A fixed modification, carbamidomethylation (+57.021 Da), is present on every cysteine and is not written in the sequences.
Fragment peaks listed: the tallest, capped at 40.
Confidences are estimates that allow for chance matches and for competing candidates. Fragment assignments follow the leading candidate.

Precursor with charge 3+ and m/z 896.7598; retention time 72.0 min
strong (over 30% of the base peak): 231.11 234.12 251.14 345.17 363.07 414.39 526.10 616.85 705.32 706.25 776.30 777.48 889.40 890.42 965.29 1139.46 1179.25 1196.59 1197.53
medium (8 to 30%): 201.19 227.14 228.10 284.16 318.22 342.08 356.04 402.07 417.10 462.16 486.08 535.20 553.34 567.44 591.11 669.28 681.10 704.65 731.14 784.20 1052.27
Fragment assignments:
- y(2) +SK, 234.12
- y(3) +E, 363.07
- y(4) +V, 462.16
- y(5) +E, 591.11
- y(6) +N, 705.32
- y(7) +A, 776.30
- y(8) +L, 889.40
- y(10) +SY, 1139.46
- y(11) +G, 1196.59
- b(5), 535.20
- b(9), 965.29
- b(4)-H2O, 402.07
- b(7)-H2O, 731.14
- b(12)-H2O^2, 616.85
- y(7) isotope, 777.48
- y(8) isotope, 890.42
- y(11) isotope, 1197.53
Best match: GM[Oxidation]SQDTITDLATEIGSYLANEVESK - very strong
PTMs: oxidation on M2 | Error: +3.4 ppm | Explained intensity: 57% | Bond coverage: 11 of 24 | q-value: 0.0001 | Source protein: Uncharacterized protein YmfJ (ymfJ, O31768) | Position in protein: 25-49 | Species: Bacillus subtilis | Stretches of unproven order: G1-D5, T6-D9, L10-I14, S16-Y17, S24-K25

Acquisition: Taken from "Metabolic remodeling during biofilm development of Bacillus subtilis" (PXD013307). This one is from Bacillus subtilis subsp. subtilis NCIB 3610 = ATCC 6051 = DSM 10. Sample conditions: strain: NCIB 3610; material: pellicle biofilm cells; time: 32 h. Digestion of the proteins employed trypsin. Fragmentation = HCD. Fragments were measured at unit resolution, so match them within 0.5 m/z.